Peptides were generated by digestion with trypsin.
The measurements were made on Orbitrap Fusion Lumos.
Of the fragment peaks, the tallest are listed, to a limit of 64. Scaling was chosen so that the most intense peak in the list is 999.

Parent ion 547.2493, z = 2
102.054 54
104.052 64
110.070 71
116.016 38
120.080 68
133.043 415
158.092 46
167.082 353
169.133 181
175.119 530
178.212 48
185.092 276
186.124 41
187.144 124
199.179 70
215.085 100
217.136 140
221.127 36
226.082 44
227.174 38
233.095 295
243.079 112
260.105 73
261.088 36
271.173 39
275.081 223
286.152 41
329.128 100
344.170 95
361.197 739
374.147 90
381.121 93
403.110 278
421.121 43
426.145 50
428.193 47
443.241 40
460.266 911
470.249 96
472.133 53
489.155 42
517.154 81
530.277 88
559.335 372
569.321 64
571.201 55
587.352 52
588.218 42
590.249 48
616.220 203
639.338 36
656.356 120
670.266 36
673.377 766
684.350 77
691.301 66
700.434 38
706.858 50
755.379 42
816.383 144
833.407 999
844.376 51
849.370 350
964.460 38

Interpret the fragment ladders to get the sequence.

At charge 2+, a precursor m/z of 547.2493 gives a neutral mass of 1092.484 Da.

The y ions, taken from the C-terminus, build up from water plus a proton (19.018):
y1 175.119: +156.101 = R
y2 361.197: +186.078 = W
y3 460.266: +99.069 = V
y4 559.335: +99.069 = V
y5 673.377: +114.042 = N
y6 833.407: +160.030 = C(+57.02)
The gap from the last y ion to the whole peptide (MH+) is 260.08, which corresponds to a gap (could be E + M, in either order)

The b-ion series, read from the N-terminus, with a start of 1.007 (one proton):
b2 261.088: +260.081 = a gap (could be E + M, in either order)
b3 421.121: +160.033 = C(+57.02)

Combined: (260.081 Da)C(+57.02)NVVWR. These steps give only the mass of each gap.

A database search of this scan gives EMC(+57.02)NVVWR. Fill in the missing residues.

- EM: calculated 260.083, observed 260.081
Whole peptide: calculated 1092.484 Da, measured 1092.484.

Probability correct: 99%
Annotated peaks: 175.12 = y1; 361.20 = y2; 460.27 = y3; 559.34 = y4; 673.38 = y5; 833.41 = y6; 261.09 = b2; 421.12 = b3; 158.09 = y1-17; 344.17 = y2-17; 443.24 = y3-17; 656.36 = y5-17; 816.38 = y6-17; 243.08 = b2-18; 403.11 = b3-18; 517.15 = b4-18; 616.22 = b5-18; 102.05 = a1; 233.10 = a2; 275.08 = internal C(+57.02)N; 286.15 = internal VW; 374.15 = internal C(+57.02)NV; 104.05 = imm. M; 133.04 = imm. C(cam)